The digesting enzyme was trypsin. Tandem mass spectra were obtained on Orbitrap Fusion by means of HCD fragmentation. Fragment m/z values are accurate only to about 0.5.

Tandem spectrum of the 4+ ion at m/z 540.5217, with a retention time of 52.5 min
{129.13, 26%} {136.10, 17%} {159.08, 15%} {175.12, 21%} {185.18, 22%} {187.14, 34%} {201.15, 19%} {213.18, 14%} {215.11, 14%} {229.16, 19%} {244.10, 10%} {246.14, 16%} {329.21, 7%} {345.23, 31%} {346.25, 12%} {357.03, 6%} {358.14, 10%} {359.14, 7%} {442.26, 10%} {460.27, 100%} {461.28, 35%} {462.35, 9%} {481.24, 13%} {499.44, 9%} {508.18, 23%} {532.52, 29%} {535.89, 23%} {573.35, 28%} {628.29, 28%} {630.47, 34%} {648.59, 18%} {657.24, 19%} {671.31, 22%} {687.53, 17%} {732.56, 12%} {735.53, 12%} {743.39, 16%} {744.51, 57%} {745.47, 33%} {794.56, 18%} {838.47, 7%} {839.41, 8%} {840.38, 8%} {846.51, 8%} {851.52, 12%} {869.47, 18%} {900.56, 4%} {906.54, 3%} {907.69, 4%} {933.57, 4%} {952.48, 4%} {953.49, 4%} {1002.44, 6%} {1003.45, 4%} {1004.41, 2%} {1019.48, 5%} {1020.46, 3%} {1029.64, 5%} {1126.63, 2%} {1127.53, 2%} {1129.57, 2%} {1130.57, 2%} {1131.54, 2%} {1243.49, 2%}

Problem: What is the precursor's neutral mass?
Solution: Result 2158.058 Da; calc: (m/z − 1.00728) × 4.

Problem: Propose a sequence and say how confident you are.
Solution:
#1 DVEHYVGSDKEIDVIDVAR	very strong

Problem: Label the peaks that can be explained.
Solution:
136.10  imm(Y)
175.12  y1
187.14  a2
215.11  b2
229.16  y2-NH3
246.14  y2
345.23  y3
442.26  y4-H2O
460.27  y4
461.28  y4 M+1
481.24  b4
573.35  y5
630.47  b11²⁺
671.31  y12-H2O²⁺
735.53  b13-H2O²⁺
743.39  b6
744.51  b13²⁺
840.38  y15²⁺
869.47  b8-H2O
900.56  y8
1002.44  b9
1003.45  b9 M+1
1029.64  y9
1130.57  b10

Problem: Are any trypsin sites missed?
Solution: After K10; 1 in total.

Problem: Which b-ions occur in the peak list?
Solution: b2, b4, b6, b9, b10, b11 and b13.